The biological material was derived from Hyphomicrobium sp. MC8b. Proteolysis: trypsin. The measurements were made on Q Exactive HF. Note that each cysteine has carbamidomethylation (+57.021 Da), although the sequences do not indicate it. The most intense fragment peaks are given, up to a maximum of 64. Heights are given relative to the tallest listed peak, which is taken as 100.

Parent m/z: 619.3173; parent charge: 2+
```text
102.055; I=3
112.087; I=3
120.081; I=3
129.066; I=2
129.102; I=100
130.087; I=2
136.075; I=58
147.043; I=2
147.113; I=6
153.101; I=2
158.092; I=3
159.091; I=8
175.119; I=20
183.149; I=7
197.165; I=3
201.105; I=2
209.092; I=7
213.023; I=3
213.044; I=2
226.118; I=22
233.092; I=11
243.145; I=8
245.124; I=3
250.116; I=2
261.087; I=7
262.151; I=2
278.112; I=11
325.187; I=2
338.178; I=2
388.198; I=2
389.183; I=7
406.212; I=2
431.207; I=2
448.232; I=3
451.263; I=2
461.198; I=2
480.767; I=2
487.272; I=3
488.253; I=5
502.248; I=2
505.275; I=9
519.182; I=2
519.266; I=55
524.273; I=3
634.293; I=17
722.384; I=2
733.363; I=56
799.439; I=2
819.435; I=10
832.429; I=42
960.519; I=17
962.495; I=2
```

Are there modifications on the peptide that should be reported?
None.

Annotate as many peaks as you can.
112.09: imm(R-NH3), 136.08: imm(Y), 158.09: y1-NH3, 159.09: imm(W), 175.12: y1, 243.15: internal-NK, 245.12: y2-NH3, 250.12: a2, 261.09: b2-NH3, 262.15: y2, 278.11: b2, 388.20: b3-H2O, 389.18: b3-NH3, 406.21: b3, 431.21: y3-NH3, 448.23: y3, 480.77: y8++, 488.25: b4-NH3, 505.28: b4, 519.27: y4, 634.29: y5, 733.36: y6, 832.43: y7, 960.52: y8

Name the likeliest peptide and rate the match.
YNKVVDAWSR [high]

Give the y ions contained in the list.
y1, y2, y3, y4, y5, y6, y7 and y8.

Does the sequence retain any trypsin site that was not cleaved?
No cut occurred after K3, so the count is 1.

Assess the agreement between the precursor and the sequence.
We calculate m/z 619.3198, so the error is -4.1 ppm.